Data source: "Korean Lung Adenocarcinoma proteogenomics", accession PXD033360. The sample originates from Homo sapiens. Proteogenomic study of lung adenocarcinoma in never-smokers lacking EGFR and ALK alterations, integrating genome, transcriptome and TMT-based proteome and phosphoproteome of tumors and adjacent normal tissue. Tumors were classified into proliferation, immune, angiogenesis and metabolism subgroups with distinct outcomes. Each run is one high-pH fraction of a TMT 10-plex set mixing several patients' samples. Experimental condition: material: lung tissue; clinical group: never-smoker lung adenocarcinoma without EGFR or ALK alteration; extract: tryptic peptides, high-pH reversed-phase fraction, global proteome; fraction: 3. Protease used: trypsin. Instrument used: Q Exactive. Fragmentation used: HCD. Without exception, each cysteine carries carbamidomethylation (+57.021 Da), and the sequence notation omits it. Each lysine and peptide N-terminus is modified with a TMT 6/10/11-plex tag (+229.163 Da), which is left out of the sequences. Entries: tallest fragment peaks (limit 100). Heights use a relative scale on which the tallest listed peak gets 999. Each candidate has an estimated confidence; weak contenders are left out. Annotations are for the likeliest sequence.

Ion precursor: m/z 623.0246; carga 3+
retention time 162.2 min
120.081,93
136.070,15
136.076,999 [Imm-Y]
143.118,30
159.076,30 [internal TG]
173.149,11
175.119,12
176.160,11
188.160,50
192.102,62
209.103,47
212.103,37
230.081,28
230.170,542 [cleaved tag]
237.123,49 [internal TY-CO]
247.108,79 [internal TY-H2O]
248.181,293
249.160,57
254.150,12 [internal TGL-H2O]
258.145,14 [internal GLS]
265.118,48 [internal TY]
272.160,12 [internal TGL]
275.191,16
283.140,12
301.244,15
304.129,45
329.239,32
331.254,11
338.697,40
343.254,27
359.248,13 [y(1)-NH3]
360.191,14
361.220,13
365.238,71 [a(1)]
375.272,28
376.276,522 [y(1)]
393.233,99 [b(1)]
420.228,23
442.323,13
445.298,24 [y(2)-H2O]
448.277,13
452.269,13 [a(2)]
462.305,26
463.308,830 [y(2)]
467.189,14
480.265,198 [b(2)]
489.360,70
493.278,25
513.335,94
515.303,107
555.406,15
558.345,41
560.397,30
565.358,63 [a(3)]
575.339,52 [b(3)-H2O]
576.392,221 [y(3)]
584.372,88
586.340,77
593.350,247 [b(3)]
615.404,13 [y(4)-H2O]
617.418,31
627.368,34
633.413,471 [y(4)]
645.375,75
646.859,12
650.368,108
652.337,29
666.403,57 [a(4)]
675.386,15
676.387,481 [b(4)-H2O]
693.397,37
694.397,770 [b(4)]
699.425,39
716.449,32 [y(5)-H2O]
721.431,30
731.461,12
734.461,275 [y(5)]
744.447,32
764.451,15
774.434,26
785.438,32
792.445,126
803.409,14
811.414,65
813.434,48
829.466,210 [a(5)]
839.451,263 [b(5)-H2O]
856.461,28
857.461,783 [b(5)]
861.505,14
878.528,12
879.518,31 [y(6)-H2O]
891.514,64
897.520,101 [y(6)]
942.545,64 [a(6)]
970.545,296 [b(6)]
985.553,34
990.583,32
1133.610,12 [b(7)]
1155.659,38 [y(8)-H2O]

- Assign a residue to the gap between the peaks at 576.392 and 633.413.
  The difference is 57.021, which corresponds to glycine (G), residue mass 57.021.

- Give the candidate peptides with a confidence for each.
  {"YSLTYIYTGLSK": "secure, 99%"}

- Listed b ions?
  b1, b2, b3, b4, b5, b6 and b7.

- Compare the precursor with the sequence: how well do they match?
  Using the theoretical m/z of 623.0254, one obtains an error of -1.3 ppm.

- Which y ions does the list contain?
  y1, y2, y3, y4, y5 and y6.

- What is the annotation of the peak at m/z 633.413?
  Identity of m/z 633.413: y(4) - the last 4 residues (GLSK), charge 1+.